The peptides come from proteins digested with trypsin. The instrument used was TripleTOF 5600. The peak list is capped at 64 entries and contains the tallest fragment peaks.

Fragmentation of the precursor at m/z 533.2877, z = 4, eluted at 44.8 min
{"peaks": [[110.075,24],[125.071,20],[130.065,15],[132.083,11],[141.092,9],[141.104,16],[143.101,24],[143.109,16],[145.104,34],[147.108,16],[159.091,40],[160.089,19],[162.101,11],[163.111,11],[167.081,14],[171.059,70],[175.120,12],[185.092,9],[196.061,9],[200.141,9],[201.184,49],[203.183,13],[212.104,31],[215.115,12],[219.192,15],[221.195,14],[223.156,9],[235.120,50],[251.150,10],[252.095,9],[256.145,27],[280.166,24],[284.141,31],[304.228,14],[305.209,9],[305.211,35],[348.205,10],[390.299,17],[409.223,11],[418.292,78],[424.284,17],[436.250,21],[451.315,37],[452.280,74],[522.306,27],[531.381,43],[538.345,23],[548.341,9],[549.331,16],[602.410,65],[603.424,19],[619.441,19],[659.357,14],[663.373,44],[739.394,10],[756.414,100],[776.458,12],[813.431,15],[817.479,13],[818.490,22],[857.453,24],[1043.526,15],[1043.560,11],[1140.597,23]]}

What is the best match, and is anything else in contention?
(itraq8)-FPNLVDPWTPHLYAR, 0.99

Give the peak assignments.
159.091: immonium W, 175.120: y1+, 305.211: whole tag, 409.223: y3+, 424.284: a1+, 452.280: b1+, 522.306: y4+, 549.331: b2+, 659.357: y5+, 663.373: b3+, 739.394: y6-NH3+, 756.414: y6+, 776.458: b4+, 857.453: y7+, 1043.526: y8+, 1140.597: y9+

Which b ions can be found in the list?
b1, b2, b3 and b4.

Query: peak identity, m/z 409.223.
The ion at m/z 409.223 is y3+, corresponding to the last 3 residues (YAR), charge 1+.

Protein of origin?
Condensin complex subunit 1 (Ncapd2, Q8K2Z4), residues 1076 to 1090.

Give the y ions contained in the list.
y1, y3, y4, y5, y6, y7, y8 and y9.